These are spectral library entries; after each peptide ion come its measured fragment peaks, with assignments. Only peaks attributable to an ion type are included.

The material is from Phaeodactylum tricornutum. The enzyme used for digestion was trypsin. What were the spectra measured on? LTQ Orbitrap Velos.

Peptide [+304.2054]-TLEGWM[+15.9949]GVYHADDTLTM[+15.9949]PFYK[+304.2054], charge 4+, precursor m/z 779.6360
110.072 <27> (imm H)
136.076 <79> (imm Y)
159.091 <52> (imm W)
217.134 <275> (internal PF-CO)
231.080 <64> (internal TM[+15.9949]-H2O)
245.095 <29> (internal M[+15.9949]P)
245.128 <123> (internal PF)
249.090 <69> (internal TM[+15.9949])
305.210 <66> (cleaved tag)
429.753 <558> (y4^2)
451.315 <439> (y1)
471.275 <31> (y5-CH4SO^2)
503.271 <144> (y5^2)
519.344 <38> (b2)
614.378 <652> (y2)
648.387 <47> (b3)
705.406 <40> (b4)
747.872 <63> (b10^2)
761.445 <178> (y3)
763.637 <135> (parent-CH4SO^4)
763.890 <279> (parent-CH4SO^4+i)
764.141 <205> (parent-CH4SO^4+2i)
783.388 <60> (b11^2)
840.893 <45> (b12^2)
858.499 <999> (y4)
891.486 <53> (b5)
898.420 <190> (b13^2)
939.935 <206> (b14-H2O^2)
948.939 <466> (b14^2)
996.478 <99> (b15-H2O^2)
996.974 <155> (b15-H2O^2+i)
1002.487 <32> (y14-NH3^2)
1005.479 <248> (b15^2)
1038.508 <54> (b6)
1046.999 <564> (b16-H2O^2)
1056.004 <144> (b16^2)
1120.515 <165> (b17-H2O^2)
1129.525 <179> (b17^2)
1130.023 <290> (b17^2+i)
1194.620 <47> (b8)
1357.656 <30> (b9)
Est. probability: 98%

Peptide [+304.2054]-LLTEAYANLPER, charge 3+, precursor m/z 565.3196
102.055 <273> (imm E)
136.076 <999> (imm Y)
173.091 <25> (internal EA-CO)
175.119 <230> (y1)
186.087 <69> (internal AN)
197.129 <88> (internal LT-H2O)
200.140 <42> (internal NL-CO)
201.085 <20> (internal EA)
201.111 <34> (y3^2)
203.103 <41> (internal TE-CO)
207.113 <141> (internal AY-CO)
213.086 <58> (internal TE-H2O)
215.139 <25> (internal LT)
227.102 <38> (internal PE)
228.135 <18> (internal NL)
231.098 <122> (internal TE)
235.108 <76> (internal AY)
287.132 <23> (y2-NH3)
299.171 <18> (internal ANL)
302.134 <39> (internal TEA)
304.161 <39> (y2)
349.150 <59> (internal YAN)
384.187 <281> (y3-NH3)
390.300 <60> (a1)
401.214 <521> (y3)
418.293 <800> (b1)
462.237 <19> (internal YANL)
497.273 <22> (y4-NH3)
503.385 <44> (a2)
514.298 <191> (y4)
531.377 <499> (b2)
604.436 <21> (a3)
611.317 <86> (y5-NH3)
614.415 <342> (b3-H2O)
628.341 <631> (y5)
632.426 <211> (b3)
682.352 <91> (y6-NH3)
699.378 <715> (y6)
743.459 <69> (b4-H2O)
761.468 <538> (b4)
814.489 <30> (b5-H2O)
832.505 <583> (b5)
845.414 <50> (y7-NH3)
862.440 <501> (y7)
933.477 <308> (y8)
995.568 <81> (b6)
1062.521 <121> (y9)
1066.604 <54> (b7)
1163.562 <51> (y10)
1180.651 <47> (b8)
Est. probability: 99%

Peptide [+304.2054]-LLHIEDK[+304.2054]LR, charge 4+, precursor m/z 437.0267
110.071 <552> (imm H)
158.092 <14> (y1-NH3)
175.119 <96> (y1)
223.156 <48> (internal LH-CO)
251.150 <61> (internal LH)
334.722 <272> (b3^2)
360.754 <145> (y3^2)
390.298 <38> (a1)
391.265 <38> (b4^2)
405.576 <527> (y7^3)
418.294 <570> (b1)
432.523 <27> (parent-H2O^4)
432.777 <26> (parent-NH3^4)
443.270 <114> (y8^3)
455.789 <22> (b5^2)
473.782 <34> (y5-H2O^2)
482.788 <499> (y5^2)
486.635 <76> (b7^3)
503.383 <55> (a2)
513.300 <35> (b6^2)
524.331 <40> (b8^3)
530.815 <11> (y6-NH3^2)
531.377 <486> (b2)
539.330 <999> (y6^2)
599.349 <17> (y7-NH3^2)
607.860 <434> (y7^2)
640.435 <14> (a3)
664.402 <63> (y8^2)
668.432 <46> (b3)
677.376 <12> (internal EDK[+304.2054])
720.506 <13> (y3)
720.944 <32> (b7-NH3^2)
964.576 <27> (y5)
1077.666 <14> (y6)
Est. probability: 99%